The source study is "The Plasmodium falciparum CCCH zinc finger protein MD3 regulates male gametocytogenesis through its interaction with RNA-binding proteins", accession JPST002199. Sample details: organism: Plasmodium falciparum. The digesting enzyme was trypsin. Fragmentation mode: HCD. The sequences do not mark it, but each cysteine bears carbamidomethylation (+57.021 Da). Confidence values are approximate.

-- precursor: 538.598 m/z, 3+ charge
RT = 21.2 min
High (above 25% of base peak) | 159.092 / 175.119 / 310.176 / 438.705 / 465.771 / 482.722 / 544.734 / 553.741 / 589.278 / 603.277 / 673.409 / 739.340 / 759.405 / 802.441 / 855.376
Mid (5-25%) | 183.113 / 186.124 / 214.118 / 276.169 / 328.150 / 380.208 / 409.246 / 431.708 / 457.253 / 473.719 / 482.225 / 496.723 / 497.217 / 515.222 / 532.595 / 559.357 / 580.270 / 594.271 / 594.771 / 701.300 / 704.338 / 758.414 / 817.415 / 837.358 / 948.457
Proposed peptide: EDNRWPGHNVVYK, high, 99%
Modified residues: none
Chemical formula: C72H104N22O21
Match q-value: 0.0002
Neutral mass: 1612.772 Da
Order not fixed by the main ion series: E1-R4, P6-G7, Y12-K13
Annotation: y2 at 310.176 | y3 at 409.246 | y6 at 759.405 | y6++ at 380.208 | y8++ at 457.253 | b4 at 515.222 | b5 at 701.300 | b7 at 855.376 | b8++ at 496.723 | b9++ at 553.741 | b10++ at 603.277 | b4-H2O at 497.217 | b7-H2O at 837.358 | b9-H2O++ at 544.734 | b10-H2O++ at 594.271 | b10-NH3++ at 594.771 | parent-H2O+++ at 532.595 | internal-NV-CO at 186.124 | internal-NV at 214.118 | W immonium at 159.092